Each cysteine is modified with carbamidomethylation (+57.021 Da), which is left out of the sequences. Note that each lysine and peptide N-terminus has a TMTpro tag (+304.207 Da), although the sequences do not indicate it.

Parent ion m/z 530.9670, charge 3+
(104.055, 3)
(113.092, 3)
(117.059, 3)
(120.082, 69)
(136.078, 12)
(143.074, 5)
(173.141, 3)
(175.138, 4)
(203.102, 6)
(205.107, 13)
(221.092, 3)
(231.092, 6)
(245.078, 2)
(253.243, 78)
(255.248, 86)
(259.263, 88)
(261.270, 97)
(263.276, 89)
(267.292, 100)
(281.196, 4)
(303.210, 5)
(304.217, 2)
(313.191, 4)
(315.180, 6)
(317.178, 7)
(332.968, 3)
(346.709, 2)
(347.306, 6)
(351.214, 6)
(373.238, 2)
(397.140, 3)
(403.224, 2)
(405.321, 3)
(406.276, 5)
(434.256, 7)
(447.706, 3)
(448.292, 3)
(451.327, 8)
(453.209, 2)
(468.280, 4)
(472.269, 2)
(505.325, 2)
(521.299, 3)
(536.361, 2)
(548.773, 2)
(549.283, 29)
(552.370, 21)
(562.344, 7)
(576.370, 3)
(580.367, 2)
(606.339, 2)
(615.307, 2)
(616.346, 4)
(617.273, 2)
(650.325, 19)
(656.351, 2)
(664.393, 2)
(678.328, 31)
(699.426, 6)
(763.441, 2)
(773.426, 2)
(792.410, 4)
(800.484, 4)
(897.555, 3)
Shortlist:
1. EDELTFTK (confidence 99%)
PTMs: only the fixed ones
Molecular formula: C59[13C]14H117N11[15N]4O23
Calculated monoisotopic mass: 1589.8798 Da
Error: -0.4 ppm
Backbone bonds with an ion: 7 of 7
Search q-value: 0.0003
Precursor neutral mass: 1589.879 Da
Order not fixed by the main ion series: none
Peak assignments: 120.082 imm(F), 434.256 b1, 451.327 y1, 521.299 a2, 549.283 b2, 552.370 y2, 650.325 a3, 678.328 b3, 699.426 y3, 800.484 y4

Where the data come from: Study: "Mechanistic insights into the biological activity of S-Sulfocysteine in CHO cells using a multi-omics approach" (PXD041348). The sample material stems from Cricetulus griseus. Conditions of this sample: run type: fraction series; strain: CHO-K1 GS; material: cells; extract: tryptic peptides, high pH reversed-phase fraction; fraction: fraction 2. Protein digestion was performed with trypsin. Measured on timsTOF Pro.